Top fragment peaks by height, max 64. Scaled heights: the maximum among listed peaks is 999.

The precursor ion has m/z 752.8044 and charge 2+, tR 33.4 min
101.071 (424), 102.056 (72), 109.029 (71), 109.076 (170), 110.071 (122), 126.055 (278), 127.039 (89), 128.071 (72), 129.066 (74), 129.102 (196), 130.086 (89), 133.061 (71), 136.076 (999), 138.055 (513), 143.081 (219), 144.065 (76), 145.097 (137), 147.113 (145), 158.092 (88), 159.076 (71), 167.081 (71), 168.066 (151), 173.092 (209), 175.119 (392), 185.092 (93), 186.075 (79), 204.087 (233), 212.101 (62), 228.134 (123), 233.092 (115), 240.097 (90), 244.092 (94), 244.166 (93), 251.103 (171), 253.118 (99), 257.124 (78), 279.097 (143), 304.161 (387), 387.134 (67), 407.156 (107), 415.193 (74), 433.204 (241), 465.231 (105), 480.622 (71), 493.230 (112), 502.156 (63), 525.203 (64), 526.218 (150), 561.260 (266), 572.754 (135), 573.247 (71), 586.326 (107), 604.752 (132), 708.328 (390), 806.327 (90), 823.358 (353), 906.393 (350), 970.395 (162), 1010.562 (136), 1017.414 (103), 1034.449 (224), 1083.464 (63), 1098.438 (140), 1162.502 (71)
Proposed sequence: YDQQM[+15.9949]DFQEER
Certainty: 0.99
Mods: oxidation on M5
Chemical formula: C62H89N17O25S
Share of listed intensity explained: 50%
Cleavages seen: 9 of 10
Taxon: Drosophila melanogaster
Order taken from the database: Y1-D2
Assigned peaks: 136.076 -> imm(Y), 101.071 -> imm(Q), 175.119 -> y1, 708.328 -> y5, 304.161 -> y2, 823.358 -> y6, 906.393 -> y7-CH4SO, 561.260 -> y4, 433.204 -> y3, 1034.449 -> y8-CH4SO, 251.103 -> a2, 970.395 -> y7, 279.097 -> b2, 1098.438 -> y8, 604.752 -> y9-H2O++, 407.156 -> b3, 806.327 -> y6-NH3, 158.092 -> y1-NH3, 415.193 -> y3-H2O, 102.056 -> imm(E), 1162.502 -> y9-CH4SO

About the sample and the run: organism=Drosophila melanogaster. Proteins were digested with trypsin. The mass spectrometer used was Q Exactive, with HCD as the fragmentation method.